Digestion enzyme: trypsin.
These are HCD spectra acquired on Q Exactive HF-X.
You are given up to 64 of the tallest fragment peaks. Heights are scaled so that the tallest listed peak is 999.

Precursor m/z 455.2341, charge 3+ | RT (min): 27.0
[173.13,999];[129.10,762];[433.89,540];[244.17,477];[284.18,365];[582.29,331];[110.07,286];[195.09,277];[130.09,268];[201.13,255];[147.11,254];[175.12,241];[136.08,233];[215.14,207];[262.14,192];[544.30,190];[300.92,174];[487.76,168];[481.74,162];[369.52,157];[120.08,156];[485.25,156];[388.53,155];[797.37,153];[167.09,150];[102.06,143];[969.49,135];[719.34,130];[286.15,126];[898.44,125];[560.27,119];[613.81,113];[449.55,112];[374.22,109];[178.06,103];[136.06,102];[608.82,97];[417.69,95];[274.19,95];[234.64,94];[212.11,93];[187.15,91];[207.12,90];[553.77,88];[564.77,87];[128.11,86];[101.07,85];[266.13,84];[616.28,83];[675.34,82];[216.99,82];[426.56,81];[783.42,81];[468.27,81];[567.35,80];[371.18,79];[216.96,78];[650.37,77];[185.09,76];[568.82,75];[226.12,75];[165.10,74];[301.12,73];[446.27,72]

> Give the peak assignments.
y1 at 175.12 | y2 at 274.19 | y3 at 468.27 | y3++ at 234.64 | y4 at 567.35 | y4++ at 284.18 | y6 at 783.42 | y7 at 898.44 | y8 at 969.49 | y8++ at 485.25 | y9++ at 553.77 | y9+++ at 369.52 | y10++ at 582.29 | y10+++ at 388.53 | b2 at 201.13 | y3-NH3++ at 226.12 | a2 at 173.13 | precursor-NH3+++ at 449.55 | int(GHA) at 266.13 | imm. H at 110.07

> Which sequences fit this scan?
* SIGHADTDVH(+57.02)VR [90%]